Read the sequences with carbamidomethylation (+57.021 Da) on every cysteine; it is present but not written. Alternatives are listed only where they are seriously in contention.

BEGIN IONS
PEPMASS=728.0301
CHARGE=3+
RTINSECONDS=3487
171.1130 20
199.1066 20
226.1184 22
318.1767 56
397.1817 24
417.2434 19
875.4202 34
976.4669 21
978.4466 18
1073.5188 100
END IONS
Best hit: VNGSEPQNGLIPTNTNEVGGGK, probability 60%; or another sequence or form, probability 40%
Measured neutral mass: 2181.068 Da
Matched peaks: 318.1767 (y4+) | 417.2434 (y5+) | 875.4202 (y9+) | 976.4669 (y10+) | 1073.5188 (y11+) | 171.1130 (internal GL) | 199.1066 (internal PT) | 226.1184 (internal PQ) | 397.1817 (internal PQNG)

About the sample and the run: Sample source (organism): Microbacterium sp. LEw-1055. Conditions of this sample: strain: Viu22. The digest was prepared with trypsin. The instrument in this experiment was Q Exactive HF.